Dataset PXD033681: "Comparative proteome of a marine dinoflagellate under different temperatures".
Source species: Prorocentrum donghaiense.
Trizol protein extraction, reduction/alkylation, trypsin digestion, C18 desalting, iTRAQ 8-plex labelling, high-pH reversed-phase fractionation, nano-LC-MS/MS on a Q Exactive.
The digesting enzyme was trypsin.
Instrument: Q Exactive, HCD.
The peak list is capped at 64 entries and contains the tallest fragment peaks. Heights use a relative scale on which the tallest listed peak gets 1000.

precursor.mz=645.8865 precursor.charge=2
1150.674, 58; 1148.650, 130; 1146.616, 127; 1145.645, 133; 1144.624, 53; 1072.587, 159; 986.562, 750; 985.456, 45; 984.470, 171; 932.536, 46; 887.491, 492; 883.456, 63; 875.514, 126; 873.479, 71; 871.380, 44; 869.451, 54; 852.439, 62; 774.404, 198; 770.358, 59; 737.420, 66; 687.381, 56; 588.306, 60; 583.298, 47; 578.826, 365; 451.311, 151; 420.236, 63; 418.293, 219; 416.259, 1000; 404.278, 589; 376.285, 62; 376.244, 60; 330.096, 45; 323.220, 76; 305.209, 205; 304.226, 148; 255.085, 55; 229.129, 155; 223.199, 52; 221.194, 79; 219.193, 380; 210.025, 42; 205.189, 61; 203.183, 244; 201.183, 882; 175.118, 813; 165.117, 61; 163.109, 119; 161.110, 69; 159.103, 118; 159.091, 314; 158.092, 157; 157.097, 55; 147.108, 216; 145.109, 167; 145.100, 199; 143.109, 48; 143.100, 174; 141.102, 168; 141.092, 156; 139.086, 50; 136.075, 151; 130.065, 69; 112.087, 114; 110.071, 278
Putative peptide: (+304.21)-VLSVGDGIAR
Confidence: confident
Alternatives: none
Modified residues: an iTRAQ 8-plex tag on the N-terminus
Theoretical neutral mass: 1289.7610 Da
Precursor mass error: -2.0 ppm
Intensity explained: 35%
Order not shown by the fragments: G5-D6, I8-A9
Fragment assignments: y4 at 416.26, y1 at 175.12, b1 at 404.28, y9 at 887.49, cleaved tag at 305.21, y8 at 774.40, y1-NH3 at 158.09, y2-NH3 at 229.13, b6 at 875.51, imm R-NH3 at 112.09, a1 at 376.29, y6 at 588.31, y7 at 687.38, b7 at 932.54